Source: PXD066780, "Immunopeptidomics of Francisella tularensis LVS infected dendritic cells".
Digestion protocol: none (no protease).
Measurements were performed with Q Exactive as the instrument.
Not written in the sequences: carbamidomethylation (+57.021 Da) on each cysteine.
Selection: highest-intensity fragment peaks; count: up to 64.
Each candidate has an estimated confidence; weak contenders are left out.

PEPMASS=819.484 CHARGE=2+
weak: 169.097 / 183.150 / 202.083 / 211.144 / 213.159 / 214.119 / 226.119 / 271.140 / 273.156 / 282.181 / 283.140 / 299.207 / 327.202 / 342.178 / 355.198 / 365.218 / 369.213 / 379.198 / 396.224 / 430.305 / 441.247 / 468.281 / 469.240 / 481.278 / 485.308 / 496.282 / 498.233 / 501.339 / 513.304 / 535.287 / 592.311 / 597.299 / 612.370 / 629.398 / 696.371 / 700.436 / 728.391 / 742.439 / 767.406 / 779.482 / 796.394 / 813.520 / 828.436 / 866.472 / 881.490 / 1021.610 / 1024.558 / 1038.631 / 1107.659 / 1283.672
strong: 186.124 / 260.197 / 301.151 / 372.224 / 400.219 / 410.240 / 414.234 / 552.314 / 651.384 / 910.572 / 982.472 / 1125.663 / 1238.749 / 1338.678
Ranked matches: {"VSNVLSQPLAQAAVKL": "99%"}
Monoisotopic mass: 1636.9512 Da
Matched intensity: 79%
Cleavages seen: 11 of 15
Protein match: Dolichyl-diphosphooligosaccharide--protein glycosyltransferase subunit 2 (Rpn2, Q9DBG6)
Protein positions: 292-307
Neutral mass: 1636.953 Da
Order not shown by the fragments: V1-N3, A13-V14, K15-L16
Labelled peaks:
910.572 → y9
301.151 → b3
1125.663 → y11
372.224 → a4
1238.749 → y12
400.219 → b4
552.314 → PLAQAA internal
414.234 → SNVL internal
260.197 → y2
410.240 → QPLA internal
186.124 → NV-CO internal
283.140 → b3-H2O
1021.610 → y10-NH3
202.083 → SN internal
513.304 → b5
282.181 → PLA internal
226.119 → QP internal
481.278 → PLAQA internal
1038.631 → y10
214.119 → NV internal
700.436 → y7
485.308 → a5
273.156 → a3
501.339 → y5
213.159 → VL internal
271.140 → AQA internal
299.207 → AVK internal
327.202 → NVL internal
612.370 → y6-NH3
813.520 → y8
183.150 → PL-CO internal
430.305 → y4
169.097 → b2-H2O
1107.659 → y11-H2O
629.398 → y6
211.144 → PL internal
342.178 → AQAA internal
496.282 → b5-NH3
728.391 → b7